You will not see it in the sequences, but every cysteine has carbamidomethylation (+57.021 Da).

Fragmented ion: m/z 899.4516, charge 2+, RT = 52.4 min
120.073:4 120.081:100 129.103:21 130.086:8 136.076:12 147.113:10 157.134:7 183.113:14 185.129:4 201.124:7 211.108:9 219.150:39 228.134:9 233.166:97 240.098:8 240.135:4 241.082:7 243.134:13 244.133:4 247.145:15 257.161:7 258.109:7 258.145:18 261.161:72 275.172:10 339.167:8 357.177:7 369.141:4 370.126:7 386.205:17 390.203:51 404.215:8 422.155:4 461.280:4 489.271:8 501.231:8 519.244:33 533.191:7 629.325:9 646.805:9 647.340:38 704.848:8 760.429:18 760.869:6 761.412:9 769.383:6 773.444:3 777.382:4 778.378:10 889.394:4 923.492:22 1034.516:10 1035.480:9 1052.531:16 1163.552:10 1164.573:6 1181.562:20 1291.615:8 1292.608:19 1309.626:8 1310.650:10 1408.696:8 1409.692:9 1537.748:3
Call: FLEVQEEYIKDEQK
Probability: 0.99
Elemental formula: C81H124N18O28; Theoretical neutral mass: 1796.8832 Da; Explained intensity: 81%; Taxon: Homo sapiens
Annotated peaks: 120.081 = imm F; 129.103 = y1-18; 130.086 = y1-17; 136.076 = imm Y; 147.113 = y1; 228.134 = int. VQ; 233.166 = a2; 240.098 = int. QE-18; 243.134 = int. LE; 257.161 = y2-18; 258.109 = int. QE; 258.145 = y2-17; 261.161 = b2; 275.172 = y2; 339.167 = int. EVQ-18; 357.177 = int. EVQ; 386.205 = y3-18; 390.203 = b3; 404.215 = y3; 422.155 = int. EEY; 461.280 = a4; 489.271 = b4; 501.231 = y4-18; 519.244 = y4; 629.325 = y5-18; 646.805 = y10-17^2+; 647.340 = y5; 704.848 = y11^2+; 760.429 = y6; 760.869 = y12-17^2+; 769.383 = y12^2+; 923.492 = y7; 1034.516 = y8-18; 1052.531 = y8; 1163.552 = y9-18; 1181.562 = y9; 1291.615 = y10-18; 1292.608 = y10-17; 1309.626 = y10; 1408.696 = y11; 1409.692 = y11 iso1; 1537.748 = y12

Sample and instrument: The biological source of the sample is Homo sapiens. Method used for fragmentation: HCD.